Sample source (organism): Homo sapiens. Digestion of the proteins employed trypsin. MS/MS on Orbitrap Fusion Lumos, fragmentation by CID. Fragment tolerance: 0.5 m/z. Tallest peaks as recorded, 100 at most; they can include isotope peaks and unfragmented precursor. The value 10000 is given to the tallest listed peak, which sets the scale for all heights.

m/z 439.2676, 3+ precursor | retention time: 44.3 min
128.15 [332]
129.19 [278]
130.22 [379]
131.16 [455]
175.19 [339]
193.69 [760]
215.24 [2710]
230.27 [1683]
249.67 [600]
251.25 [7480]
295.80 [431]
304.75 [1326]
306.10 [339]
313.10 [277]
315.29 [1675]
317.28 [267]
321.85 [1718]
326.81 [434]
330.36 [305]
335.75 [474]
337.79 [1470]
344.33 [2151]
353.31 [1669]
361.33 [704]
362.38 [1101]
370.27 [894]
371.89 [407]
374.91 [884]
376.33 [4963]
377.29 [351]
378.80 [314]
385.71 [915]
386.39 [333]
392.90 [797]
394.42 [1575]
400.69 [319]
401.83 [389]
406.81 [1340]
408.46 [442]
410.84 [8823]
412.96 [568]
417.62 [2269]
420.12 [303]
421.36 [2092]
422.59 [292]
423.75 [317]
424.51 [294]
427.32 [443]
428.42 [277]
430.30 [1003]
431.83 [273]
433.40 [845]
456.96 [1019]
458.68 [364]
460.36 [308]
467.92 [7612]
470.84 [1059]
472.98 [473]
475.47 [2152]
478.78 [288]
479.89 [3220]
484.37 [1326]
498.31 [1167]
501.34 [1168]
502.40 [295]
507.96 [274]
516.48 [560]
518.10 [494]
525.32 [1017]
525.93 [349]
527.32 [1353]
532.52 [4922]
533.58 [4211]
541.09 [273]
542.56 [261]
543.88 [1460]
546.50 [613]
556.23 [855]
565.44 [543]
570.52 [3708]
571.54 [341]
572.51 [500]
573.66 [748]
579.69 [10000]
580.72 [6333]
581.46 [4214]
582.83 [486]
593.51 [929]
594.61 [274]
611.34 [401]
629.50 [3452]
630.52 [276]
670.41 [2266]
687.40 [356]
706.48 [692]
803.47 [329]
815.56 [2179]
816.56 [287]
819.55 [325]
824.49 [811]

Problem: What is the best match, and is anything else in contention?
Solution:
1. [+229.1629]-RDWPGVK[+229.1629] [98%]

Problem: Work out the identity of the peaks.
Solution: 376.33 (y1) | 475.47 (y2) | 532.52 (y3) | 629.50 (y4) | 315.29 (y4^2) | 815.56 (y5) | 386.39 (b1) | 501.34 (b2) | 251.25 (b2^2) | 687.40 (b3) | 344.33 (b3^2) | 421.36 (b5^2) | 470.84 (b6^2) | 456.96 (y6-H2O^2) | 484.37 (b2-NH3) | 670.41 (b3-NH3) | 433.40 (parent-H2O^3) | 377.29 (y1 M+1) | 502.40 (b2 M+1) | 630.52 (y4 M+1) | 816.56 (y5 M+1)

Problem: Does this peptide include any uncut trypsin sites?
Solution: 1 (after R1).